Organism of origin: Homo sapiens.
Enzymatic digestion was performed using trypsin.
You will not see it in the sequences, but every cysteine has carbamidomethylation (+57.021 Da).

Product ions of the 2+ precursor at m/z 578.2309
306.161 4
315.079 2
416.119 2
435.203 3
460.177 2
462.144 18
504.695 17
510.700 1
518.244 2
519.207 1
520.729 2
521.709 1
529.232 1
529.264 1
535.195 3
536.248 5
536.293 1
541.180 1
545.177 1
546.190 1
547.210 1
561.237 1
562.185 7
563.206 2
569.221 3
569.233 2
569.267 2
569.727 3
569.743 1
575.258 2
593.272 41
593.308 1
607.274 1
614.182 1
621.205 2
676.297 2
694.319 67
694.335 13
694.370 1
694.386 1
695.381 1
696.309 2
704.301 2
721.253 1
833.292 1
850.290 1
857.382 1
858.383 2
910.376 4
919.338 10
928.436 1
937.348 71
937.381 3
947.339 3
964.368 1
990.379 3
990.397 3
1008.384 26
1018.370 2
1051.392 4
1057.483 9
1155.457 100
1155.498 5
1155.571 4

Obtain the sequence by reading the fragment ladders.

From precursor m/z 578.2309 and charge 2+, the neutral mass comes to 1154.447 Da.

y series, C-terminal end first, starting from the mass of water plus a proton (19.018):
y2 306.161: +287.143 = possibly M + R, or T + W
y3 435.203: +129.042 = E
y4 536.248: +101.045 = T
y5 593.272: +57.024 = G
y6 694.319: +101.047 = T
y7 937.348: +243.029 = Y(+79.97)
y8 1008.384: +71.036 = A
From the end of the y ladder to the whole peptide (MH+): 147.07 = F

From a start of one proton (1.007), the b ions read from the N-terminal end:
b? 462.144: +461.137 = a gap of unknown composition
b? 721.253: +259.109 = possibly C(+57.02) + V, or M + Q
b? 850.290: +129.037 = E
Delta (MH+ - H2O - last b): 287.15 = possibly M + R

These singly charged ions give only part of the sequence: FAY[Phospho]TGTE(287.143 Da).

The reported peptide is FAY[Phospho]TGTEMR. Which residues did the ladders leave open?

287.143 Da is MR, whose residues add up to 287.142.
Peptide mass: 1154.447 Da (calculated).

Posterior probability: 0.99
Fragment ions:
y2	306.161
int AY[Phospho]T	416.119
y3	435.203
y7-H2O 2+	460.177
b3	462.144
y8 2+	504.695
y4-H2O	518.244
prec-H3PO4 2+	529.232
y4	536.248
b4-H2O	545.177
prec-H2O 2+	569.221
prec-NH3 2+	569.727
y5-H2O	575.258
y5	593.272
y6-H2O	676.297
y6	694.319
b6	721.253
b7	850.290
y7-H2O	919.338
y7	937.348
y8-H2O	990.379
y8	1008.384
prec	1155.457